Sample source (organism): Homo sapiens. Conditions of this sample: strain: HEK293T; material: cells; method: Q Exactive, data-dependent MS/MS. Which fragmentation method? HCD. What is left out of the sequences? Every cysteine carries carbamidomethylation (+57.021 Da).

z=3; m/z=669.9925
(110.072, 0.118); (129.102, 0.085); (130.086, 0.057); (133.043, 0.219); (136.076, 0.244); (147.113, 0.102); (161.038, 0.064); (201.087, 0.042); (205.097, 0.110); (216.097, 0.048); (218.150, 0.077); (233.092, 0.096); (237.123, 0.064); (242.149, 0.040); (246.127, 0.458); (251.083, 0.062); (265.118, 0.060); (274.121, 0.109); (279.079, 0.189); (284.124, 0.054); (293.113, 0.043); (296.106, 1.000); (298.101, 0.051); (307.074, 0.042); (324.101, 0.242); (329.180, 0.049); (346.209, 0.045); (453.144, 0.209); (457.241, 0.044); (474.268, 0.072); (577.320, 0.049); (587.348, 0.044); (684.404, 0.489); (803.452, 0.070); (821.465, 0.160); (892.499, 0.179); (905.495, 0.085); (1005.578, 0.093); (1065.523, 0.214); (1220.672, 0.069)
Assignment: CYEATYSQLAHPIQQAK, near certain
Modified residues: only the fixed ones
Error: +1.8 ppm
Explained intensity: 70%
Bond coverage: 12 of 16
Protein: Mitochondrial import inner membrane translocase subunit TIM44 (TIMM44, O43615)
Precursor neutral mass: 2006.956 Da
Residues whose order the peaks leave open: C1-Y2, A4-Y6, S7-Q8
Fragment annotation:
m/z 110.072: imm(H)
m/z 129.102: y1-H2O
m/z 130.086: y1-NH3
m/z 133.043: a1
m/z 136.076: imm(Y)
m/z 147.113: y1
m/z 201.087: internal-EA
m/z 216.097: internal-SQ
m/z 218.150: y2
m/z 237.123: internal-TY-CO
m/z 242.149: internal-QL
m/z 265.118: internal-TY
m/z 293.113: internal-YE
m/z 296.106: a2
m/z 324.101: b2
m/z 329.180: y3-NH3
m/z 346.209: y3
m/z 453.144: b3
m/z 457.241: y4-NH3
m/z 474.268: y4
m/z 587.348: y5
m/z 684.404: y6
m/z 821.465: y7
m/z 892.499: y8
m/z 1005.578: y9
m/z 1220.672: y11